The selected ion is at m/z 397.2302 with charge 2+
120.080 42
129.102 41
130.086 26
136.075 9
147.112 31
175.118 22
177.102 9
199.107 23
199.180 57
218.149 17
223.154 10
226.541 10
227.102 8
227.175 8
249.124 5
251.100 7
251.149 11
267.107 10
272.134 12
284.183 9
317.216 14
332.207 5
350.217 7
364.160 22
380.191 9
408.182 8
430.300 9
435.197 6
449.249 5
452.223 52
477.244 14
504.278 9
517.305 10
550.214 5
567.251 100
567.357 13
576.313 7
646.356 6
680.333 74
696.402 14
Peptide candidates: {"PEHIVAK": "confident"}
Mods: none | Theoretical neutral mass: 792.4494 Da | Mass error: -4.5 ppm | Explained intensity: 36% | Bond coverage: 6 of 6 | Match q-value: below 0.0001 | Neutral mass: 792.446 Da | Specificity: one end was not made by the enzyme | Order not fixed by the main ion series: none
Annotated peaks: y1 = 147.112 | y2 = 218.149 | y3 = 317.216 | y4 = 430.300 | y5 = 567.357 | y5^2 = 284.183 | y6 = 696.402 | b2 = 227.102 | b3 = 364.160 | b4 = 477.244 | b5 = 576.313 | y1-H2O = 129.102 | y1-NH3 = 130.086 | a2 = 199.107 | a4 = 449.249 | internal-HIV = 350.217 | internal-EHI = 380.191

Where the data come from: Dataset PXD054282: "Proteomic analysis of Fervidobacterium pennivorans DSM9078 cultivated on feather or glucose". The sample comes from Fervidobacterium pennivorans DSM 9078. Sample conditions: strain: DSM 9078; genome: CP003260. The protease here was trypsin. Instrument: Orbitrap Exploris 480.